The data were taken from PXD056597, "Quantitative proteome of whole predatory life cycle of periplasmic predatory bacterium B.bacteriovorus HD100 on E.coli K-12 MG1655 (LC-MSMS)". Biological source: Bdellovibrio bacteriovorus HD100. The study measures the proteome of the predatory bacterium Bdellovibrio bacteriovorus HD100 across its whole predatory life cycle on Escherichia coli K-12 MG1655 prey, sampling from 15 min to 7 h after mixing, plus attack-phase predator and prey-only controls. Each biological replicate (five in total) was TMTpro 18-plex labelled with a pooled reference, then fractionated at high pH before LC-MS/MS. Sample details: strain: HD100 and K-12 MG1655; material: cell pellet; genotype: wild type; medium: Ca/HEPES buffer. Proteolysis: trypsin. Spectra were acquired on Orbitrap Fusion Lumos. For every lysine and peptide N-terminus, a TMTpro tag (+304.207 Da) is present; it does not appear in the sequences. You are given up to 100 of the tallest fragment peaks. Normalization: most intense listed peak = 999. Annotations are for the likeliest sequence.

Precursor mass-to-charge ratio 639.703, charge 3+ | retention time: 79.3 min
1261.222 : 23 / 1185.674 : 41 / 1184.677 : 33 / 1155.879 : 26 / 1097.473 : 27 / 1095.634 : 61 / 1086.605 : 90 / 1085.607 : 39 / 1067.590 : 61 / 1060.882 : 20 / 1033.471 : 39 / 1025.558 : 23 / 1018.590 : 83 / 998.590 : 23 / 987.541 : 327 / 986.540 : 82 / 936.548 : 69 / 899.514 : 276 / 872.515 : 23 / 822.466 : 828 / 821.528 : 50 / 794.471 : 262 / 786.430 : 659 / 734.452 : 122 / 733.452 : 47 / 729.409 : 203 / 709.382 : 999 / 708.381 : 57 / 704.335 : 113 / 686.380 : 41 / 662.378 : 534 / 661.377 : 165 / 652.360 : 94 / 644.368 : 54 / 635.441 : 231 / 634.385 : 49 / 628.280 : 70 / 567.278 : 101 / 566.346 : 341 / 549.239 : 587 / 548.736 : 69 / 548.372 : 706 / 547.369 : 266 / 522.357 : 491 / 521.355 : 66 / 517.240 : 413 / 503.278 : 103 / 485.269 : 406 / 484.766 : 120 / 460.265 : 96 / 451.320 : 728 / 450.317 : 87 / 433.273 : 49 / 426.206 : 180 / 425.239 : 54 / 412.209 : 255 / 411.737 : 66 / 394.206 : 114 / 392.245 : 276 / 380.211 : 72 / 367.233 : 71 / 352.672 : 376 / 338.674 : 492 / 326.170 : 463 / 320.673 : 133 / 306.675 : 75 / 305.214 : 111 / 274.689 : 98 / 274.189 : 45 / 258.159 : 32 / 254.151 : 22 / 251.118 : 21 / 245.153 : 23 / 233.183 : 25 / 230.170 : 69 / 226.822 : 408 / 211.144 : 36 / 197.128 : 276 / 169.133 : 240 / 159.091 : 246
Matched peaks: y(1) +K (451.320), y(2) +D (566.346), y(3) +Y (729.409), y(4) +G (786.430), y(5) +I (899.514), y(6) +V (998.590), y(7) +P (1095.634), b(1) +S (392.245), b(3) +PY (652.360), b(4) +G (709.382), b(5) +I (822.466), b(7) +PV (1018.590), a(5) (794.471), GIPV internal (367.233), whole tag (305.214)
Proposed sequence: SPYGIPVIGYDK (99%)
PTMs: only the fixed ones; Theoretical neutral mass: 1916.0904 Da; Protein: Zinc protease (Bd3869, Q6MGQ5); Position in protein: 150-161; Taxon: Bdellovibrio bacteriovorus; Measured neutral mass: 1916.087 Da
Further peaks fit a co-eluting peptide: M[Oxidation]DHFMDWLAK/3 at m/z 640.00, with y(2) (522.357), b(2) (567.278), y(3) (635.441), b(3) (704.335), y(5) (936.548), y(6) (1067.590), b(6) (1097.473)